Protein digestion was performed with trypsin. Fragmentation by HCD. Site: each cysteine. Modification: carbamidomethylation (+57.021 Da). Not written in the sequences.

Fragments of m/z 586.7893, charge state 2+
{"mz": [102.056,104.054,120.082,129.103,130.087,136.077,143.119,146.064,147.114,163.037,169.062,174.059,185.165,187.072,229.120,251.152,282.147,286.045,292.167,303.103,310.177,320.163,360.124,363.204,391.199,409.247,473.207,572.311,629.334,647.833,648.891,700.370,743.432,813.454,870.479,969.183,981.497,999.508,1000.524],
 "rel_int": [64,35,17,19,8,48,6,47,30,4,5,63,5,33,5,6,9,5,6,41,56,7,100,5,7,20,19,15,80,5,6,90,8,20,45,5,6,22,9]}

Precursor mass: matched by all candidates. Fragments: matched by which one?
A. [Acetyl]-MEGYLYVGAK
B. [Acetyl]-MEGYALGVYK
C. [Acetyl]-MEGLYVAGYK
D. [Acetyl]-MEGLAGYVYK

[Acetyl]-MEGLAGYVYK, choice D. b and y ion matches: 7 for A, 9 for B, 10 for C and 12 for D.

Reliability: 99%
Peak assignments: {"y1": 147.114, "y2": 310.177, "y3": 409.247, "y4": 572.311, "y5": 629.334, "y6": 700.370, "y7": 813.454, "y8": 870.479, "b1": 174.059, "b2": 303.103, "b3": 360.124, "b4": 473.207, "y1-H2O": 129.103, "y1-NH3": 130.087, "y2-H2O": 292.167, "a1": 146.064, "EG-H2O internal": 169.062, "EG internal": 187.072, "GYV internal": 320.163, "AGYV internal": 391.199, "imm. E": 102.056, "imm. M": 104.054, "imm. Y": 136.077}